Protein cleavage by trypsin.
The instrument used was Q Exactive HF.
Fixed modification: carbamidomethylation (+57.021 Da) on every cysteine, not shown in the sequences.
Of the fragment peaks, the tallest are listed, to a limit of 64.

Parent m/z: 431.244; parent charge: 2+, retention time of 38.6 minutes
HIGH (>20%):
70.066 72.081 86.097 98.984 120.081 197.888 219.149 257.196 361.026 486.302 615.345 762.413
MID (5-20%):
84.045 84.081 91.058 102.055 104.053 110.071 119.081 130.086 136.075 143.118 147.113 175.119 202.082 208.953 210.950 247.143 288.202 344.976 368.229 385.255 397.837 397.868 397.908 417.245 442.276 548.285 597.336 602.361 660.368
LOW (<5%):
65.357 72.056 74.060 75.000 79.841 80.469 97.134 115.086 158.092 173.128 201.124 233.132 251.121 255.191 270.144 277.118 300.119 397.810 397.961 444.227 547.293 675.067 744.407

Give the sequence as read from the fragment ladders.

The precursor sits at m/z 431.244 with charge 2+, so the neutral mass is 860.473 Da.

From a start of water plus a proton (19.018), the y ions read from the C-terminal end:
y1 175.119: +156.101 = R
y2 288.202: +113.083 = L/I
y3 385.255: +97.053 = P
y4 486.302: +101.047 = T
y5 615.345: +129.043 = E
y6 762.413: +147.068 = F
MH+ minus the last y ion: 99.07 = V

The peptide that matches is VFETPIR, with a calculated mass of 860.476 Da. Note that the steps do not separate L from I.

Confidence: firm, 99%
Fragment ions:
P immonium	70.066
V immonium	72.081
T immonium	74.060
E-18 immonium	84.045
L/I immonium	86.097
E immonium	102.055
F immonium	120.081
y(1)-17	158.092
y(1)	175.119
a(2)	219.149
b(2)	247.143
internal FE	277.118
y(2)	288.202
y(3)-17	368.229
y(3)	385.255
y(4)	486.302
y(5)-18	597.336
y(5)	615.345
y(6)-18	744.407
y(6)	762.413